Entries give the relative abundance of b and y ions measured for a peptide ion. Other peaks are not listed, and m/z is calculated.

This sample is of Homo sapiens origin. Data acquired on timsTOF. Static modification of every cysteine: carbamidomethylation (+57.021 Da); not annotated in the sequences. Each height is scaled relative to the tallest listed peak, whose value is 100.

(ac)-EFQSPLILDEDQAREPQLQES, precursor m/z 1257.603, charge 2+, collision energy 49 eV
[363.1510,60] [y3]
[476.2351,100] [y4]
[534.2195,74] [b4]
[701.3464,54] [y6]
[986.4902,42] [y8]
[1057.5272,47] [y9]

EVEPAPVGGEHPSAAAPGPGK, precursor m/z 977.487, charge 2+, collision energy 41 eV
[526.2984,65] [y6]
[722.3719,97] [b7]
[1428.6754,100] [b15]
[1428.7230,50] [y16]
[1499.7125,46] [b16]
[1499.7601,26] [y17]

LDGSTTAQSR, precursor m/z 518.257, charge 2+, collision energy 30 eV
[262.1510,45] [y2]
[286.1397,36] [b3]
[390.2096,54] [y3]
[461.2467,35] [y4]
[562.2944,30] [y5]
[646.3043,30] [b7]
[663.3420,23] [y6]
[750.3741,43] [y7]
[807.3955,100] [y8]
[922.4225,64] [y9]

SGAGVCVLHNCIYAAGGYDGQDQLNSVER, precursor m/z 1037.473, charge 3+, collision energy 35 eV
[304.1616,33] [y2]
[403.2299,74] [y3]
[490.2620,68] [y4]
[573.2809,86] [y10^2]
[578.2553,88] [b11^2]
[604.3049,51] [y5]
[630.7944,67] [y11^2]
[631.2868,61] [b7]
[717.3890,58] [y6]
[740.8368,100] [y13^2]
[751.8476,31] [b14^2]
[787.3661,98] [b15^2]
[804.8661,56] [y15^2]
[815.8769,80] [b16^2]
[840.3846,73] [y16^2]
[845.4476,62] [y7]
[921.9163,78] [y17^2]
[925.9193,75] [b18^2]
[960.4745,36] [y8]
[1075.9728,40] [b21^2]
[1088.5331,71] [y9]
[1145.5546,24] [y10]
[1254.0575,31] [b24^2]
[1260.5815,58] [y11]
[1311.0790,64] [b25^2]
[1354.5950,47] [b26^2]
[1404.1293,83] [b27^2]
[1480.6663,57] [y13]
[1537.6877,73] [y14]

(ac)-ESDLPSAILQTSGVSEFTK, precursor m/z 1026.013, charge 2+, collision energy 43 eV
[374.1194,100] [b3]
[395.2289,36] [y3]
[487.2035,50] [b4]
[524.2715,25] [y4]
[611.3035,83] [y5]
[671.2883,49] [b6]
[854.4254,43] [y8]
[855.4094,31] [b8]
[955.4731,41] [y9]
[968.4935,58] [b9]
[1083.5317,44] [y10]
[1196.6157,52] [y11]
[1197.5997,50] [b11]
[1309.6998,39] [y12]
[1380.7369,61] [y13]
[1564.8217,19] [y15]

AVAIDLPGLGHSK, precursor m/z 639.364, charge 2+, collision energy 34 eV
[242.1499,68] [b3]
[355.2340,35] [b4]
[371.2037,51] [y3]
[428.2252,46] [y4]
[470.2609,28] [b5]
[541.3093,12] [y5]
[583.3450,20] [b6]
[598.3307,26] [y6]
[695.3835,100] [y7]
[808.4676,43] [y8]
[850.5033,15] [b9]
[923.4945,46] [y9]
[1036.5786,27] [y10]
[1107.6157,34] [y11]

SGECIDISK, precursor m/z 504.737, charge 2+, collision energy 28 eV
[234.1448,54] [y2]
[274.1034,45] [b3]
[347.2289,21] [y3]
[434.1340,41] [b4]
[462.2558,53] [y4]
[575.3399,84] [y5]
[662.2450,21] [b6]
[735.3705,100] [y6]
[775.3291,40] [b7]
[862.3611,14] [b8]
[864.4131,26] [y7]
[921.4346,46] [y8]

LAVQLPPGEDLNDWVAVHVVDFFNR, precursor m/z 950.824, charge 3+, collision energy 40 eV
[412.2554,62] [b4]
[525.3395,100] [b5]
[602.3171,75] [y10^2]
[622.3923,66] [b6]
[1115.0398,52] [y19^2]
[1163.5662,75] [y20^2]
[1220.1083,73] [y21^2]
[1333.6718,66] [y23^2]

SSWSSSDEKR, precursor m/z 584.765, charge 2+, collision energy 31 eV
[361.1506,38] [b3]
[432.2565,100] [y3]
[448.1827,31] [b4]
[547.2834,23] [y4]
[634.3155,54] [y5]
[721.3475,74] [y6]
[808.3795,85] [y7]
[994.4589,38] [y8]

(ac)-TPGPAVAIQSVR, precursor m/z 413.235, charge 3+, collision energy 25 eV
[274.1874,97] [y2]
[337.2032,32] [y6^2]
[386.7374,100] [y7^2]
[466.2296,48] [b5]
[489.2780,56] [y4]
[565.2980,65] [b6]
[636.3351,86] [b7]
[673.3992,98] [y6]
[772.4676,36] [y7]

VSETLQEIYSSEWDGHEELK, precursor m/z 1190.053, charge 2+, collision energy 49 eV
[658.3406,93] [b6]
[712.3624,54] [y6]
[787.3832,100] [b7]
[827.3893,62] [y7]
[900.4673,60] [b8]
[1063.5306,75] [b9]
[1229.5433,81] [y10]
[1479.6387,54] [y12]
[1592.7228,72] [y13]

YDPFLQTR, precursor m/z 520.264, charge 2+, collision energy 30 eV
[279.0975,59] [b2]
[376.1503,30] [b3]
[404.2252,35] [y3]
[517.3093,100] [y4]
[664.3777,50] [y5]
[761.4305,28] [y6]
[876.4574,26] [y7]